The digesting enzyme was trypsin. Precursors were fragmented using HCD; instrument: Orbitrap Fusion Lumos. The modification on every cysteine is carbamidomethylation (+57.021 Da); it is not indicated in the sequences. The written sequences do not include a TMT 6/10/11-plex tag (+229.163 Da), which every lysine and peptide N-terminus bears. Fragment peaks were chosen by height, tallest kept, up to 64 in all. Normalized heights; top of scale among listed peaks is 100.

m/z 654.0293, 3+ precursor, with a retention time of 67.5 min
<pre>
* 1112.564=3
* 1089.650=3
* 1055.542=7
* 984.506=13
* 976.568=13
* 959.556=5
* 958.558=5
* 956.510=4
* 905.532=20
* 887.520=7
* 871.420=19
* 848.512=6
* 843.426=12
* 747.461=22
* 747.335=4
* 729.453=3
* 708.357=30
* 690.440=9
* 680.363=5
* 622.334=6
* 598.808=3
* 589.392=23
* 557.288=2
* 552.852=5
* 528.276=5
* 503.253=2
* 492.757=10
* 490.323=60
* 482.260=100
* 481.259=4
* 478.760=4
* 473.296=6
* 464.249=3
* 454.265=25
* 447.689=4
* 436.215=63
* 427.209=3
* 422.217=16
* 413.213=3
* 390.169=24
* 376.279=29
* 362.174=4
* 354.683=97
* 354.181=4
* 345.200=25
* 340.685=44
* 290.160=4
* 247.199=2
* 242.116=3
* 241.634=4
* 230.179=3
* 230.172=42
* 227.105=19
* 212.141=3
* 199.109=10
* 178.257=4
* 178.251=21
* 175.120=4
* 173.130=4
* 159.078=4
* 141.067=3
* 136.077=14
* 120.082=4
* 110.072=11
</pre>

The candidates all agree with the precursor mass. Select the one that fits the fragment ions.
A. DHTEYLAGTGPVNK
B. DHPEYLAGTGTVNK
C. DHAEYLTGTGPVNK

Candidate B, DHPEYLAGTGTVNK. Matched b and y ions per candidate: 6 for A, 22 for B and 6 for C.

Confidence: 0.99
Peak annotations: 110.072 (immonium H); 136.077 (immonium Y); 141.067 (int(GT-H2O)); 159.078 (int(GT)); 199.109 (int(PE-CO)); 227.105 (int(PE)); 230.172 (intact tag); 241.634 (b2²⁺); 290.160 (b3²⁺); 345.200 (b1); 354.683 (b4²⁺); 376.279 (y1); 390.169 (int(PEY)); 427.209 (b5-H2O²⁺); 436.215 (b5²⁺); 454.265 (a2); 464.249 (b2-H2O); 473.296 (y2-NH3); 482.260 (b2); 490.323 (y2); 492.757 (b6²⁺); 503.253 (int(PEYL)); 528.276 (b7²⁺); 589.392 (y3); 680.363 (a4); 690.440 (y4); 708.357 (b4); 729.453 (y5-H2O); 747.461 (y5); 843.426 (a5); 848.512 (y6); 871.420 (b5); 887.520 (y7-H2O); 905.532 (y7); 956.510 (a6); 958.558 (y8-H2O); 959.556 (y8-H2O M+1); 976.568 (y8); 984.506 (b6); 1055.542 (b7); 1089.650 (y9); 1112.564 (b8)